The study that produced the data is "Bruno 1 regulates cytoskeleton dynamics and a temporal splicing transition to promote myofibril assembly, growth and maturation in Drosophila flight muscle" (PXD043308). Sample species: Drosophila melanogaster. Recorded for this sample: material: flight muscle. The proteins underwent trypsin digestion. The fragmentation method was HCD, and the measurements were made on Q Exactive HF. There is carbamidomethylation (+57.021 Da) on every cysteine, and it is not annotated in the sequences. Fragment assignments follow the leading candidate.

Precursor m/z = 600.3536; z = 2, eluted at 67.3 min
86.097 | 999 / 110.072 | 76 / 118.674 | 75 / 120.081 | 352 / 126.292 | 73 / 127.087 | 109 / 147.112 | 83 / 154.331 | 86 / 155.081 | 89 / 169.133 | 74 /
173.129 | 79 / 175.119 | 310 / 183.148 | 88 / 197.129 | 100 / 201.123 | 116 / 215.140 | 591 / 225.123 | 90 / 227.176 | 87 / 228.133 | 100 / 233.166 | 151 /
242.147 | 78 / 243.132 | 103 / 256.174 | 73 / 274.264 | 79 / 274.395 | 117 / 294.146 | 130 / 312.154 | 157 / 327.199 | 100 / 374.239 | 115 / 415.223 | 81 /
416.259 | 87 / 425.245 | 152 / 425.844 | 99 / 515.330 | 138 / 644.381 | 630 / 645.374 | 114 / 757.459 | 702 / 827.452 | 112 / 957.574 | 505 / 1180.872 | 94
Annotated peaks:
* 175.119 = y1 +R
* 416.259 = y3 +IQ
* 515.330 = y4 +V
* 644.381 = y5 +E
* 757.459 = y6 +L
* 957.574 = y8 +SL
* 243.132 = b2 +EL
* 225.123 = b2-H2O
* 312.154 = b3-H2O
* 425.245 = b4-H2O
* 215.140 = a2
* 173.129 = internal LS-CO
* 201.123 = internal LS
* 227.176 = internal LL
* 86.097 = imm L/I
Call: ELSLLEVIQR [very high, 99%]
Modifications: none
Monoisotopic mass: 1198.6921 Da
Mass error: +0.4 ppm
Share of listed intensity explained: 64%
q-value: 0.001
From protein: Short stop, isoform H (shot, A1Z9J3)
Taxon: Drosophila melanogaster
Measured neutral mass: 1198.693 Da